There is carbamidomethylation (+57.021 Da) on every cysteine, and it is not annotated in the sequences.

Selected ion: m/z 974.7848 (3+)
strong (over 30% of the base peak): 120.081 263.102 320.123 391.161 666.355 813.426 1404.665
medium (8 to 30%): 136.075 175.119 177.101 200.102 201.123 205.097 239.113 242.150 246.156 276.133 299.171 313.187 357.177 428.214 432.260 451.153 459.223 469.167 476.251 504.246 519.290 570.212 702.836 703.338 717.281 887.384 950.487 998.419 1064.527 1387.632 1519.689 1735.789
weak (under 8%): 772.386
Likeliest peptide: AGFDIQAVFTHTDDPNENHFFSSVAR
Certainty: 99%
Chemical formula: C130H184N36O42
Bond coverage: 15 of 25
Protein: Bifunctional polymyxin resistance protein ArnA (arnA, B4ETL7)
Position in protein: 22-47
Peak annotations:
120.081,F immonium
175.119,y1
177.101,int GF-CO
200.102,int QA
205.097,int GF
239.113,int TH
242.150,int IQ
246.156,y2
263.102,int FD
276.133,b3
299.171,int QAV
313.187,int IQA
320.123,int GFD
357.177,int DIQ
391.161,b4
428.214,int DIQA
432.260,y4
469.167,int HTDD
476.251,a5
504.246,b5
519.290,y5
666.355,y6
702.836,y12^2+
703.338,b7
813.426,y7
950.487,y8
1064.527,y9
1387.632,y12-NH3
1404.665,y12
1519.689,y13
1735.789,y15

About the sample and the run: The study covers Candida albicans and Proteus mirabilis HI4320. Proteolytic enzyme: trypsin. The mass spectrometer used for acquisition was Q Exactive HF.